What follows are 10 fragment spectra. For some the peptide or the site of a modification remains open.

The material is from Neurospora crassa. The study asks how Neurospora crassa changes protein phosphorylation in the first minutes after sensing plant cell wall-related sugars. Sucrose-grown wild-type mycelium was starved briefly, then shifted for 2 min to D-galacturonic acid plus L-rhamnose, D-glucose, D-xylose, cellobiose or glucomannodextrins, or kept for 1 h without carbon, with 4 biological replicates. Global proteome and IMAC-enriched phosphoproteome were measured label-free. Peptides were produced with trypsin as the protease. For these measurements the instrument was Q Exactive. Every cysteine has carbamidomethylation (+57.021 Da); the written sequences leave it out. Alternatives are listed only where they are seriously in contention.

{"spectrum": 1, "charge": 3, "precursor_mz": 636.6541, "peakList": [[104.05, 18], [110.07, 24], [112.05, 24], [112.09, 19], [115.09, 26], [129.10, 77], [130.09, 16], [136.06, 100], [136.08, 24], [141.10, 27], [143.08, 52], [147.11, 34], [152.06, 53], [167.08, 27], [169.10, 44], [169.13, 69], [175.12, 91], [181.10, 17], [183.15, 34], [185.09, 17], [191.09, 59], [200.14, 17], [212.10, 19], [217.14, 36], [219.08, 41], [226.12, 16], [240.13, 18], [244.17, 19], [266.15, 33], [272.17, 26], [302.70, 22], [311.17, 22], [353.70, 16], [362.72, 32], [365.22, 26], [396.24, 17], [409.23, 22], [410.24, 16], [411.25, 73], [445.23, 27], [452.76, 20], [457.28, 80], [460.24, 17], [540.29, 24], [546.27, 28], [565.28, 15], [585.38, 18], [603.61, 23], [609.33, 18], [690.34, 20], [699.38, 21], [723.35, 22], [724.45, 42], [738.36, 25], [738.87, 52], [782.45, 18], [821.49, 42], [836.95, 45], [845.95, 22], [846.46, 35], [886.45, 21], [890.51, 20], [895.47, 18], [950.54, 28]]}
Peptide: KAKS(ph)ET(ph)PIAPPAVPAAAK as its M+1 isotope - likely, 65%
Precursor neutral mass: 1906.940 Da (M+1 peak)
Matched peaks: 129.10 -> y1-H2O, 130.09 -> y1-NH3, 147.11 -> y1, 200.14 -> b2, 362.72 -> y8^2+, 411.25 -> y9^2+, 457.28 -> y5, 724.45 -> y8, 821.49 -> y9

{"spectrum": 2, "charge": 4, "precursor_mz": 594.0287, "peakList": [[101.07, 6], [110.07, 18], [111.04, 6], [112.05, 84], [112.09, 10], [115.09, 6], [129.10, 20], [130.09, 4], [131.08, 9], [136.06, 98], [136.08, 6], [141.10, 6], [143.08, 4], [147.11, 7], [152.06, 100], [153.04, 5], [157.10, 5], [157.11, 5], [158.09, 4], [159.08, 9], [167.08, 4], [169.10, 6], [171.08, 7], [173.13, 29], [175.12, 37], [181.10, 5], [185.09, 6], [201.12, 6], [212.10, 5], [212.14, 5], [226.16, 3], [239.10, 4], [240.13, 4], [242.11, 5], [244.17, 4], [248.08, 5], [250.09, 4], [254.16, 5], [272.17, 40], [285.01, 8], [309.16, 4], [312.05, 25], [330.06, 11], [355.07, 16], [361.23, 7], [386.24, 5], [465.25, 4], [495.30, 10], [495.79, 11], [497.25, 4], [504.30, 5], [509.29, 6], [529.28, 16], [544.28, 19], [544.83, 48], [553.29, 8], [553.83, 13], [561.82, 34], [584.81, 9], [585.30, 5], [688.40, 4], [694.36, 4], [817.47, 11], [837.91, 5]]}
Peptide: no peptide assigned
Precursor neutral mass: 2372.086 Da

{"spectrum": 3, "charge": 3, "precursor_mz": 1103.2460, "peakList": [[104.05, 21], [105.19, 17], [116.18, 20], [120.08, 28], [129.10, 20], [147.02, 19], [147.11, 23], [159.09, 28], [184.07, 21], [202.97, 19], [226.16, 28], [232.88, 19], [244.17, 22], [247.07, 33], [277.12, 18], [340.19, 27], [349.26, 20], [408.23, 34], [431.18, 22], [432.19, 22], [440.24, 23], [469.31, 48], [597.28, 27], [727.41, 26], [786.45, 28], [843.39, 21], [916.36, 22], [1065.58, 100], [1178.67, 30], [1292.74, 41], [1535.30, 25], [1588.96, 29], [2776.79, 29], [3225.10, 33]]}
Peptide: MDIDSGPVVGGMGIEQMLALLLPEIGAEPKPK as its M+2 isotope - possible, 60%
Precursor neutral mass: 3306.716 Da (M+2 peak)
Matched peaks: 104.05 -> immonium M, 129.10 -> y1-H2O, 147.11 -> y1, 226.16 -> y2-H2O, 244.17 -> y2, 247.07 -> b2, 340.19 -> int. LPE, 431.18 -> int. DIDS, 469.31 -> y4, 597.28 -> int. PEIGAE, 1065.58 -> y10, 1178.67 -> y11, 1588.96 -> y15

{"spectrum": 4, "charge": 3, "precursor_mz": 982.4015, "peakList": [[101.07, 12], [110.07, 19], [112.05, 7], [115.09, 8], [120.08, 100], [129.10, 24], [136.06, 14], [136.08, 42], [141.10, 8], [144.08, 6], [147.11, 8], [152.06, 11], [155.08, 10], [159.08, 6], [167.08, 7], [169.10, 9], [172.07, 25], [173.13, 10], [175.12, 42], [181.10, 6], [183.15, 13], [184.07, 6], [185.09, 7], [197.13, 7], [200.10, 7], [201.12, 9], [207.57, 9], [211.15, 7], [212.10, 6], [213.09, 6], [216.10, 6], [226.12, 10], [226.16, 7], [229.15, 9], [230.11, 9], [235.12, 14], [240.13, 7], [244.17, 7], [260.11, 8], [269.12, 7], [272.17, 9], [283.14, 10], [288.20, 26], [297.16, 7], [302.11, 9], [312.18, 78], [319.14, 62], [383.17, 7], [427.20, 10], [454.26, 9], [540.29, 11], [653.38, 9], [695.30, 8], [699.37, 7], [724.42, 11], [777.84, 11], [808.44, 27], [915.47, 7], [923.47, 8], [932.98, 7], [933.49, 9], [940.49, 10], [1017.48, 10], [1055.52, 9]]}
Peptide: NGFYSQPGNN(deam)FSNT(ph)S(ph)IDSEALLDHR as its M+1 isotope - unlikely, 10% / NGFYSQPGN(deam)NFSNT(ph)S(ph)IDSEALLDHR as its M+1 isotope - unlikely, 10% / NGFYSQPGNNFS(ph)NTS(ph)IDSEALLDHR as its M+2 isotope - unlikely, 10% / NGFYS(ph)QPGNNFS(ph)NTSIDSEALLDHR as its M+2 isotope - unlikely, 10%
Precursor neutral mass: 2944.183 Da (M+1 peak)
Matched peaks (first sequence): 101.07 -> immonium Q, 110.07 -> immonium H, 120.08 -> immonium F, 136.08 -> immonium Y, 144.08 -> a2, 155.08 -> int. PG, 172.07 -> b2, 175.12 -> y1, 216.10 -> int. SQ, 226.12 -> int. QP, 269.12 -> int. PGN, 283.14 -> int. QPG, 302.11 -> b3-NH3, 312.18 -> y2, 319.14 -> b3, 427.20 -> y3, 540.29 -> y4, 653.38 -> y5, 724.42 -> y6, 923.47 -> y8-NH3, 940.49 -> y8, 1055.52 -> y9

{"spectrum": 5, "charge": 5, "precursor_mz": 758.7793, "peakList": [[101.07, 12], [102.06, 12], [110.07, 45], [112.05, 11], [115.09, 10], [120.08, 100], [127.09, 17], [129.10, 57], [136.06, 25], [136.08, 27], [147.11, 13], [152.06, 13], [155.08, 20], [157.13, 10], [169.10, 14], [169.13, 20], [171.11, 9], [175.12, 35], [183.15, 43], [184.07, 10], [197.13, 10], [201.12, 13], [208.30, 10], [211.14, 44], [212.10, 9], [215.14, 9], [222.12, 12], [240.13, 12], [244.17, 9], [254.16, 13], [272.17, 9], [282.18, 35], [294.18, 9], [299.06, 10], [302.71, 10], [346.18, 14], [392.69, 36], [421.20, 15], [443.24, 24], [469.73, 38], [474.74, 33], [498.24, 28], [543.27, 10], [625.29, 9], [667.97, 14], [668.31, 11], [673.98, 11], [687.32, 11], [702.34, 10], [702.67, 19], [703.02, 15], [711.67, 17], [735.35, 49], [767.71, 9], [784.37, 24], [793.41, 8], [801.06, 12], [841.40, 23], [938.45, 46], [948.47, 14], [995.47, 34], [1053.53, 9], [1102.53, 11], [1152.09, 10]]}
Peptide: RPREPNES(ph)PPPEAHPTFIAPVPLAIGPGPGSGSSHR as its M+1 isotope - probable, 90%
Monoisotopic mass: 3787.8584 Da
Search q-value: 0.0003
Precursor neutral mass: 3788.860 Da (M+1 peak)
Order taken from the database: R1-P2, R3-F17, V21-I25, G30-S31, G32-H35
Matched peaks: 102.06 -> immonium E, 110.07 -> immonium H, 120.08 -> immonium F, 127.09 -> int. GP-CO, 155.08 -> int. GP, 169.10 -> int. AP, 169.13 -> int. PV-CO, 171.11 -> int. IG, 175.12 -> y1, 183.15 -> int. PL-CO, 197.13 -> int. PV, 211.14 -> int. PL, 212.10 -> int. PN, 254.16 -> b2, 282.18 -> int. IAP, 294.18 -> int. PVP, 392.69 -> y8^2+, 421.20 -> y9^2+, 469.73 -> y10^2+, 474.74 -> b8-H3PO4^2+, 498.24 -> y11^2+, 543.27 -> y5, 673.98 -> b17^3+, 687.32 -> y7, 711.67 -> b18^3+, 735.35 -> b19^3+, 767.71 -> b20^3+, 784.37 -> y8, 841.40 -> y9, 938.45 -> y10, 948.47 -> b8-H3PO4, 995.47 -> y11, 1053.53 -> b19-H3PO4^2+, 1102.53 -> b19^2+

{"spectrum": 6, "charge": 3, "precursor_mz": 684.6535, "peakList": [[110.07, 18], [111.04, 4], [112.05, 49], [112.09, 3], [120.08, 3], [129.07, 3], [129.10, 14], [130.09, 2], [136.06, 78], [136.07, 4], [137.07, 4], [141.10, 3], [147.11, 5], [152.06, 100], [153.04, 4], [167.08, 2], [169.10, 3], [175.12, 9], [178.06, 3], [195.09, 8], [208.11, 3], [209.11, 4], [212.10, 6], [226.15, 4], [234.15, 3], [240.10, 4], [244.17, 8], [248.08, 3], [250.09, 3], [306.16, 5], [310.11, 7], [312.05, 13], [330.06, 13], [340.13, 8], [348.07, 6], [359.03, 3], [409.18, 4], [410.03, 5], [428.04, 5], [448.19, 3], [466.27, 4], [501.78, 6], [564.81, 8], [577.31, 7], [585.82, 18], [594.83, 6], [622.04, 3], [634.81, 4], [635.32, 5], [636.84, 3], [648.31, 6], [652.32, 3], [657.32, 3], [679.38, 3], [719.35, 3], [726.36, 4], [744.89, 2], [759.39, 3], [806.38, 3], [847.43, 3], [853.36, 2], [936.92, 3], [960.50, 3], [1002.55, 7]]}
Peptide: EKHS(ph)VSTLAPNSAGTSNNR as its M+2 isotope - unlikely, 15% / EKHSVS(ph)TLAPNSAGTSNNR as its M+2 isotope - unlikely, 15% / EKHSVST(ph)LAPNSAGTSNNR as its M+2 isotope - unlikely, 15%
Precursor neutral mass: 2050.939 Da (M+2 peak)
Matched peaks (first sequence): 110.07 -> immonium H, 112.09 -> immonium R-NH3, 175.12 -> y1, 648.31 -> y6, 657.32 -> b12-H2O^2+, 719.35 -> y7, 744.89 -> y15^2+, 806.38 -> y8

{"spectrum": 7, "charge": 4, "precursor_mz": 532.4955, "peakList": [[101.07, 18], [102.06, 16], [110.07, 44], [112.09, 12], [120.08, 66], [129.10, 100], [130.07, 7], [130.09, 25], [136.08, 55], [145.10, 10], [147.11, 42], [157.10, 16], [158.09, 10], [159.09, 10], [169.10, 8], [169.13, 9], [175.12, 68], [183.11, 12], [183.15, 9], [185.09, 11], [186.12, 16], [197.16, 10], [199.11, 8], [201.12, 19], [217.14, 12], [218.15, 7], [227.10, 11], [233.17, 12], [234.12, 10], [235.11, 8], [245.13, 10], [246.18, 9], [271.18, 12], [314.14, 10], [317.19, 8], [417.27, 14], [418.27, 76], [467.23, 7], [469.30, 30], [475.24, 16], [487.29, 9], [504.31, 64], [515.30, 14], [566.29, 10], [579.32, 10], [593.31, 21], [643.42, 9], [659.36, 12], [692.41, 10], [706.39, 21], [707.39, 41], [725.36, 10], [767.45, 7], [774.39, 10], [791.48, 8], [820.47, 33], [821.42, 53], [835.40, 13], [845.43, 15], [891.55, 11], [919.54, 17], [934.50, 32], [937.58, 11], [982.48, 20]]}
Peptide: SPEVDEDIQMHADALYHR as its M+1 isotope - probable, 90%
Monoisotopic mass: 2124.9535 Da
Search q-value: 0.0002
Precursor neutral mass: 2125.953 Da (M+1 peak)
Order taken from the database: S1-P2, V4-M10, A14-L15, Y16-H17
Matched peaks: 101.07 -> immonium Q, 102.06 -> immonium E, 110.07 -> immonium H, 112.09 -> immonium R-NH3, 136.08 -> immonium Y, 157.10 -> a2, 158.09 -> y1-NH3, 175.12 -> y1, 185.09 -> b2, 314.14 -> b3, 475.24 -> y3, 659.36 -> y5, 774.39 -> y6, 845.43 -> y7, 982.48 -> y8

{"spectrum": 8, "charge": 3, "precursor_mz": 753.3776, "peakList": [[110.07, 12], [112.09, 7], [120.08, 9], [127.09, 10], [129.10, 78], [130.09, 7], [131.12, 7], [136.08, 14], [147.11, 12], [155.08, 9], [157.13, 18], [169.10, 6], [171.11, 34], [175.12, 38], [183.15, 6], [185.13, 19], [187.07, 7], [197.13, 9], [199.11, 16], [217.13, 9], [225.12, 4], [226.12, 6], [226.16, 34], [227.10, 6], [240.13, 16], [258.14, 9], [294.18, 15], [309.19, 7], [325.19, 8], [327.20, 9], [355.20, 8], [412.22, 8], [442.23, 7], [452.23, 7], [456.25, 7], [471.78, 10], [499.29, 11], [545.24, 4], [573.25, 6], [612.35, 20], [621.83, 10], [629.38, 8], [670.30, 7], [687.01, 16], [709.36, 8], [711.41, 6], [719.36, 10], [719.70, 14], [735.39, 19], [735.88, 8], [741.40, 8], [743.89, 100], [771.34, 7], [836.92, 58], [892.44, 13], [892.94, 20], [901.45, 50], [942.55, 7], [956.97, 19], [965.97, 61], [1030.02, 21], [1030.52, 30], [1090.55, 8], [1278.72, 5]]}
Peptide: TPKEEGEPFGNEALELANRR as its M+1 isotope - probable, 90%
Monoisotopic mass: 2256.1135 Da
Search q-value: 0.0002
Precursor neutral mass: 2257.111 Da (M+1 peak)
Order taken from the database: G6-E7, P8-F9, G10-E12, A13-E15, L16-R19
Matched peaks: 112.09 -> immonium R-NH3, 120.08 -> immonium F, 157.13 -> int. AL-CO, 171.11 -> a2, 175.12 -> y1, 185.13 -> int. AL, 187.07 -> int. EG, 199.11 -> b2, 226.16 -> int. PK, 227.10 -> int. EP, 240.13 -> int. KE-H2O, 258.14 -> int. KE, 309.19 -> b3-H2O, 327.20 -> b3, 355.20 -> int. PKE, 456.25 -> b4, 471.78 -> y8^2+, 545.24 -> int. PFGNE, 612.35 -> y5-NH3, 621.83 -> y11^2+, 629.38 -> y5, 687.01 -> y18^3+, 719.36 -> y19^3+, 719.70 -> y19^3+ iso1, 735.39 -> y13-NH3^2+, 741.40 -> y6-NH3, 743.89 -> y13^2+, 771.34 -> b7, 836.92 -> y15^2+, 892.44 -> y16-H2O^2+, 892.94 -> y16-NH3^2+, 901.45 -> y16^2+, 942.55 -> y8, 956.97 -> y17-H2O^2+, 965.97 -> y17^2+, 1030.02 -> y18^2+, 1030.52 -> y18^2+ iso1

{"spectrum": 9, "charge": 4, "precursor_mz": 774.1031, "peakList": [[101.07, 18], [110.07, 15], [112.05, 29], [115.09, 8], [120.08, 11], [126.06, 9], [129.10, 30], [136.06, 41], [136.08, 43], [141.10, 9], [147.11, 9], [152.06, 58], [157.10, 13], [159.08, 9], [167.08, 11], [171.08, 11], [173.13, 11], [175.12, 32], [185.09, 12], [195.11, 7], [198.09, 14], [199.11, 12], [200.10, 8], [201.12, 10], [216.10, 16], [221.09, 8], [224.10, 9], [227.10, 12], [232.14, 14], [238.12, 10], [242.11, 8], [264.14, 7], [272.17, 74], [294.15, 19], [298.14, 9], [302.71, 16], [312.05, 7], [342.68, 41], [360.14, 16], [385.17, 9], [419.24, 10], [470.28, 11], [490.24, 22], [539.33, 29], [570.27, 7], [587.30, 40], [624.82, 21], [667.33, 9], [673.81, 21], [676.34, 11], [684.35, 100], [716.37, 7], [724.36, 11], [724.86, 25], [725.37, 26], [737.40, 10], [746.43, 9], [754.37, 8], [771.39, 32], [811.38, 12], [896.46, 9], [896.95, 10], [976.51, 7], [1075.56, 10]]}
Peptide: KKS(ph)ISDLSEDSYAQSATTNNTSPPPSMR as its M+1 isotope - unlikely, 15% / KKSIS(ph)DLSEDSYAQSATTNNTSPPPSMR as its M+1 isotope - unlikely, 15% / KKSISDLSEDSYAQS(ph)ATTNNTSPPPSMR as its M+1 isotope - unlikely, 15% / KKSISDLSEDS(ph)YAQSATTNNTSPPPSMR as its M+1 isotope - unlikely, 15%
Precursor neutral mass: 3092.383 Da (M+1 peak)
Matched peaks (first sequence): 101.07 -> immonium Q, 129.10 -> b2^2+, 136.08 -> immonium Y, 175.12 -> y1, 294.15 -> y5^2+, 342.68 -> y6^2+, 490.24 -> y4, 570.27 -> y5-NH3, 587.30 -> y5, 667.33 -> y6-NH3, 684.35 -> y6, 771.39 -> y7

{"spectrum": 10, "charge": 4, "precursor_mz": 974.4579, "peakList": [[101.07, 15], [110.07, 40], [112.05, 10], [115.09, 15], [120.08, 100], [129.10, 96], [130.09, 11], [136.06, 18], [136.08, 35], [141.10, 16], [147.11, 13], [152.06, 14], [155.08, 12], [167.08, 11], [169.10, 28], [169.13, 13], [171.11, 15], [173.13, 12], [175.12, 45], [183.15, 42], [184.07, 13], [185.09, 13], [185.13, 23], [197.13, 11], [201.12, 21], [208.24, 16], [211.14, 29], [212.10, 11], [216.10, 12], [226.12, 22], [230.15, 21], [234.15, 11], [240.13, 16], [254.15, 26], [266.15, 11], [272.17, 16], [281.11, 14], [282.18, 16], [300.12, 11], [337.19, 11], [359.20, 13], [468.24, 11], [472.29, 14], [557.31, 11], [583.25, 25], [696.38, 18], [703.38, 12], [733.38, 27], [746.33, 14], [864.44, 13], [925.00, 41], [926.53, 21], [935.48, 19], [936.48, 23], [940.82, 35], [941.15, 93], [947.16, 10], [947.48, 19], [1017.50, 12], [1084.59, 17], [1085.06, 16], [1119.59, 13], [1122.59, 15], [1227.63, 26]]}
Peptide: TKEGNTDPSSTSHPTSPVTPTSASSLDRNSIQS(ph)SIAR as its M+1 isotope - unlikely, 30% / TKEGNTDPSSTSHPTSPVTPTSASSLDRNSIQSS(ph)IAR as its M+1 isotope - unlikely, 20% / TKEGNTDPSSTSHPTSPVTPTSASSLDRNS(ph)IQSSIAR as its M+1 isotope - unlikely, 10%
Precursor neutral mass: 3893.802 Da (M+1 peak)
Matched peaks (first sequence): 101.07 -> immonium Q, 110.07 -> immonium H, 175.12 -> y1, 230.15 -> b2, 359.20 -> b3, 557.31 -> y10-H3PO4^2+, 746.33 -> b7, 936.48 -> y18-H3PO4^2+, 1085.06 -> y21-H3PO4^2+, 1227.63 -> y24-H3PO4^2+